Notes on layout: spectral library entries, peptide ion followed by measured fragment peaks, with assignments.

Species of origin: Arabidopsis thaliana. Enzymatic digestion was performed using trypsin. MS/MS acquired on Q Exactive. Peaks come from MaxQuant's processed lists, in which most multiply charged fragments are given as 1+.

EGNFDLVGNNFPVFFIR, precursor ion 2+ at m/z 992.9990
142.499	4	?
175.119	10	y1
204.283	4	?
227.102	4	?
262.123	4	?
283.105	10	b3-H2O
301.115	8	b3
303.051	12	?
353.327	5	?
364.185	5	?
435.274	5	y3
533.528	4	?
545.198	13	b5-H2O
546.183	10	b5-NH3
617.268	5	?
640.942	4	?
658.294	4	?
676.288	8	b6
700.982	14	?
778.463	20	y6
925.533	5	y7
1153.618	11	y9
1194.617	6	?
1210.639	100	y10
1309.703	17	y11
1310.722	14	?
1422.782	9	y12
1537.822	14	y13
1750.219	5	?
1800.810	5	?
Reliability: 0.99

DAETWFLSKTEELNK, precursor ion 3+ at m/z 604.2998
125.436	7	?
129.102	60	y1-H2O
130.086	10	y1-NH3
136.075	30	?
141.065	8	?
143.117	28	?
147.112	23	y1
148.117	8	?
151.133	7	?
153.067	8	?
159.076	100	a2
159.091	24	Imm-W
161.241	7	?
173.129	17	?
175.118	12	?
183.113	8	?
187.071	45	b2
208.108	9	?
211.145	9	?
226.118	10	?
228.136	8	int LN
233.164	20	?
260.138	9	int TW-CO
261.156	9	y2
288.135	9	int TW
399.153	8	b4-H2O
606.286	10	?
677.333	38	?
697.870	17	y11++
733.371	34	y6
737.281	9	?
748.397	13	y12++
749.385	25	?
790.413	21	?
812.912	11	y13++
919.488	24	?
928.492	16	?
948.511	27	y8
955.436	10	?
1061.584	15	y9
1153.437	10	?
1573.917	33	?
Reliability: 0.99